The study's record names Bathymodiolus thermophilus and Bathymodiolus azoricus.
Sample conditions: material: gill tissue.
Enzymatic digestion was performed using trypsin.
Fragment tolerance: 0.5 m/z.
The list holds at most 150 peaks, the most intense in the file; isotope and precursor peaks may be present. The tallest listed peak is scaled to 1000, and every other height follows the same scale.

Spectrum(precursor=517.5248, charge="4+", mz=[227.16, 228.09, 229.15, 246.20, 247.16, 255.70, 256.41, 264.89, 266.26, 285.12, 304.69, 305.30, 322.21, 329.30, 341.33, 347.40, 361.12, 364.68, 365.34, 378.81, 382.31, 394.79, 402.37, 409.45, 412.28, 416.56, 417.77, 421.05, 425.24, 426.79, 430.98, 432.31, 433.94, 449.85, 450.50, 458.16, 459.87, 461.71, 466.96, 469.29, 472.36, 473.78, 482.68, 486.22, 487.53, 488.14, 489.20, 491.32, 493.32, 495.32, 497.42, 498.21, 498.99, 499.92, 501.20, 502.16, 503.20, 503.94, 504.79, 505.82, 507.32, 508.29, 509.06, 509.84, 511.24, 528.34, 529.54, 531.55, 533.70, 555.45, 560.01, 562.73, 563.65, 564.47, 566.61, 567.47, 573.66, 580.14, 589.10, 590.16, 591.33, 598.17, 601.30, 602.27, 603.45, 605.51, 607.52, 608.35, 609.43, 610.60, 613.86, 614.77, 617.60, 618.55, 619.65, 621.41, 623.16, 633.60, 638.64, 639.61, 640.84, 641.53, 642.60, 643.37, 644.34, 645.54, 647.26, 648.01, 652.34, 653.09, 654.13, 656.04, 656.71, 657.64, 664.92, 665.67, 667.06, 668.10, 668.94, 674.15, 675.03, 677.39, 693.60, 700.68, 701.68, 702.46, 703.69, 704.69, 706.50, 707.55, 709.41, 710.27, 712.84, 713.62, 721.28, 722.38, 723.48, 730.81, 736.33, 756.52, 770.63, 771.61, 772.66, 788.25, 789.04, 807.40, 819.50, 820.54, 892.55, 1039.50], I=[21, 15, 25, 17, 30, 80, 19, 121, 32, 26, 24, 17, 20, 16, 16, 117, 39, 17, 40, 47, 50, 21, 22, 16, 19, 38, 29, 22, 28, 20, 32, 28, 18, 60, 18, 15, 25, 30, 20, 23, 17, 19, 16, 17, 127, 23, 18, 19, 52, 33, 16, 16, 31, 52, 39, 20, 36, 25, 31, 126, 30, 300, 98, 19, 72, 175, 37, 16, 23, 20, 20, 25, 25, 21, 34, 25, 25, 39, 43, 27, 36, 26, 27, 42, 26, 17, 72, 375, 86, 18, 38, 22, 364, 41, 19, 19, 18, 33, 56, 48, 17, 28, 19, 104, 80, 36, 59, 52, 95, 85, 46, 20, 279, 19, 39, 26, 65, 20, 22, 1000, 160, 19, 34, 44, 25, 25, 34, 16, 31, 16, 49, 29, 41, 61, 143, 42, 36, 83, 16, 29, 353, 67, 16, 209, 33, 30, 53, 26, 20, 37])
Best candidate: HQVQDIIGHPSVIDPFHK
Assignment confidence: 0.99
Also possible: nothing close
Formula: C94H143N27O26; Calculated monoisotopic mass: 2066.0698 Da; Precursor error: +0.2 ppm; Explained intensity: 46%; Order not shown by the fragments: H1-V3, G8-H9, P10-V12, P15-K18
Fragment ions: 528.34 = y4 | 264.89 = y4^2+ | 643.37 = y5 | 756.52 = y6 | 1039.50 = y9 | 617.60 = y11^2+ | 674.15 = y12^2+ | 730.81 = y13^2+ | 487.53 = y13^3+ | 788.25 = y14^2+ | 365.34 = b3 | 493.32 = b4 | 608.35 = b5 | 721.28 = b6 | 656.71 = b12^2+ | 770.63 = b14^2+ | 505.82 = b9-H2O^2+ | 347.40 = y9^3+ or b3-H2O | 609.43 = b5 M+1 | 722.38 = b6 M+1